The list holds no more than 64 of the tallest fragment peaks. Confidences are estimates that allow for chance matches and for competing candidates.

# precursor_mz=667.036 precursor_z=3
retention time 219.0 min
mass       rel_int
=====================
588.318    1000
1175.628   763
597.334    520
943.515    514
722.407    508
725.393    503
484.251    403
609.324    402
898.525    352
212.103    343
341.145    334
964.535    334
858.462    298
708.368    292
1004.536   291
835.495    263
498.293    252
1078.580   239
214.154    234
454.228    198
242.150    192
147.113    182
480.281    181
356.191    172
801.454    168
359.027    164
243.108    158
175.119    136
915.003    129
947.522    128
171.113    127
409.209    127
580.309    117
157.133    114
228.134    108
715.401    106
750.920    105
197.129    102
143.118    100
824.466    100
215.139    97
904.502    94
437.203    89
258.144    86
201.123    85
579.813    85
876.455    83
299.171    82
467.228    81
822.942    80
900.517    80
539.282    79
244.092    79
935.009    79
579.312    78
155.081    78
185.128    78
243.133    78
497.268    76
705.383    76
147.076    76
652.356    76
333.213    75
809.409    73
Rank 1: [Carbamidomethyl]-ALNQLAGVPNELIEFSVK
Probability: 70%
Precursor neutral mass: 1998.086 Da
Fragment matches: 147.113 is y1, 157.133 is internal-LA-28, 185.128 is internal-LA, 197.129 is internal-VP, 212.103 is internal-PN, 214.154 is a2, 215.139 is internal-EL-28, 228.134 is internal-LN, 242.150 is b2, 243.108 is internal-NQ, 243.133 is internal-EL, 244.092 is internal-NE, 333.213 is y3, 341.145 is internal-PNE, 356.191 is b3, 454.228 is internal-PNEL, 467.228 is b4-17, 480.281 is y4, 484.251 is b4, 579.312 is y10-18^2+, 579.813 is y10-18^2+ iso1, 580.309 is b5-17, 588.318 is y10^2+, 597.334 is b5, 609.324 is y5, 705.383 is y6-17, 708.368 is b7-17, 722.407 is y6, 725.393 is b7, 824.466 is b8, 835.495 is y7, 964.535 is y8, 1078.580 is y9, 1175.628 is y10

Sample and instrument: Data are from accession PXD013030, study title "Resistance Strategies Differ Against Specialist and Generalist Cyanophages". The sample: organism: Synechococcus; treatment: uninfected. The protein sample was treated with trypsin for digestion. Acquisition details: instrument Q Exactive, fragmentation HCD.